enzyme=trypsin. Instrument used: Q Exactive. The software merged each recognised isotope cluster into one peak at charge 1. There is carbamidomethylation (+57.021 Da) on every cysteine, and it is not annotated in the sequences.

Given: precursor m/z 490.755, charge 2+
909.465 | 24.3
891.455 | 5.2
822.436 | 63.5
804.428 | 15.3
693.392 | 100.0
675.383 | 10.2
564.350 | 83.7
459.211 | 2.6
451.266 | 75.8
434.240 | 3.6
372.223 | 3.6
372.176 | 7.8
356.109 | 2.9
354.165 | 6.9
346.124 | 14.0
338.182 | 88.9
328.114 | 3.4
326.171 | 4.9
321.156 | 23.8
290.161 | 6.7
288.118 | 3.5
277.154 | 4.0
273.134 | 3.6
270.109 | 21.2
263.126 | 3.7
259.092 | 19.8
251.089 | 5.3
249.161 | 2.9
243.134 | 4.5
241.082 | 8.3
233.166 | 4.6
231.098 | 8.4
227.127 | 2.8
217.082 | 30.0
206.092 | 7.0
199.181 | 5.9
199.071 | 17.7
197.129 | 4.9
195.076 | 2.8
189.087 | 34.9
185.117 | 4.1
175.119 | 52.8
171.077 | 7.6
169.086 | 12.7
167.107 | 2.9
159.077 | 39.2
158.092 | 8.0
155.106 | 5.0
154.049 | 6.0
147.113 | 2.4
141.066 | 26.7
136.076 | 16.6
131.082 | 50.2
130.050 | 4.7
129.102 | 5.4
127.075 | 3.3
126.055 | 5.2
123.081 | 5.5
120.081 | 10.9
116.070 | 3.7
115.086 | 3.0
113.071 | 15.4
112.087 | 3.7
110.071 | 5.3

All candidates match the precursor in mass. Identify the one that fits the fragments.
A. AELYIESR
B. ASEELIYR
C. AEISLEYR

Option: B; peptide: ASEELIYR. Count of matched b and y ions: 2 for A, 9 for B and 3 for C.

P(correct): 99%
What each peak is: 112.087 imm. R-NH3 | 131.082 a(2) | 136.076 imm. Y | 141.066 b(2)-H2O | 158.092 y(1)-NH3 | 159.077 b(2) | 175.119 y(1) | 189.087 int SE-CO | 199.071 int SE-H2O | 217.082 int SE | 231.098 int EE-CO | 241.082 int EE-H2O | 243.134 int EL | 249.161 int IY-CO | 259.092 int EE | 270.109 b(3)-H2O | 277.154 int IY | 288.118 b(3) | 321.156 y(2)-NH3 | 328.114 int SEE-H2O | 338.182 y(2) | 346.124 int SEE | 354.165 int EEL-H2O | 372.176 int EEL | 434.240 y(3)-NH3 | 451.266 y(3) | 459.211 int SEEL | 564.350 y(4) | 675.383 y(5)-H2O | 693.392 y(5) | 804.428 y(6)-H2O | 822.436 y(6) | 891.455 y(7)-H2O | 909.465 y(7)